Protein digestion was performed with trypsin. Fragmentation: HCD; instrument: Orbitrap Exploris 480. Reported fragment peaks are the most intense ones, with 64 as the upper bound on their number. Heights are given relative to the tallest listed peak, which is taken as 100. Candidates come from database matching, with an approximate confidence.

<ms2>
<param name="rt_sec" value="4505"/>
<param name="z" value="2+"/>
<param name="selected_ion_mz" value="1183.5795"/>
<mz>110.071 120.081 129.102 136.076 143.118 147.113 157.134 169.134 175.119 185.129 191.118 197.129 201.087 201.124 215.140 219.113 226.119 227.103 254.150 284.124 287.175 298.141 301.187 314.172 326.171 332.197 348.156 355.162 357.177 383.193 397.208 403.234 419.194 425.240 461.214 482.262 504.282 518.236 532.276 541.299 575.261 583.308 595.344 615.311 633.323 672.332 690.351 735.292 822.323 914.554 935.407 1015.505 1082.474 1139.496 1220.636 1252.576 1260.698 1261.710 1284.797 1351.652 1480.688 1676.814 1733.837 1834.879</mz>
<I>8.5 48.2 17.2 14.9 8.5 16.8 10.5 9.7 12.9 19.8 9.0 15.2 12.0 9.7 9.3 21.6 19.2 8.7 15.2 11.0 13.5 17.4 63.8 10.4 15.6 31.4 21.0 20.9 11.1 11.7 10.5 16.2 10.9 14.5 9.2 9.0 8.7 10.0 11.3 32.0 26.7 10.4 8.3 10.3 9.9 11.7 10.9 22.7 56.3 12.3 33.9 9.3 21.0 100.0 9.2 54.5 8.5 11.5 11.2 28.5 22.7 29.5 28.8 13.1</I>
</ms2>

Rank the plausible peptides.
LAFAETGPVEVIGFLSC(cam)GGC(cam)PGK
Probability correct: 99%

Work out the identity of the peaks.
120.081: immonium F; 129.102: y1-H2O; 147.113: y1; 157.134: a2; 169.134: int(PV-CO); 185.129: b2; 191.118: int(AF-CO); 197.129: int(PV); 201.087: int(AE); 201.124: int(LS); 219.113: int(AF); 254.150: int(GPV); 301.187: y3; 326.171: int(PVE); 332.197: b3; 348.156: int(FAE); 383.193: int(GPVE); 403.234: b4; 419.194: int(AFAE); 425.240: int(PVEV); 461.214: y4; 504.282: a5; 518.236: y5; 532.276: b5; 575.261: y6; 595.344: int(PVEVIG); 615.311: b6-H2O; 633.323: b6; 672.332: b7-H2O; 690.351: b7; 735.292: y7; 822.323: y8; 935.407: y9; 1015.505: b10; 1082.474: y10; 1139.496: y11; 1252.576: y12; 1351.652: y13; 1480.688: y14; 1676.814: y16; 1733.837: y17; 1834.879: y18

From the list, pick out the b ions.
b2, b3, b4, b5, b6, b7 and b10.

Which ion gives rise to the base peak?
It is y11 at m/z 1139.496: the last 11 residues (GFLSCGGCPGK), charge 1+.

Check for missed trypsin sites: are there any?
It has none.

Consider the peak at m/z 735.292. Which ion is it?
For m/z 735.292, the assignment is y7: the last 7 residues (CGGCPGK), charge 1+.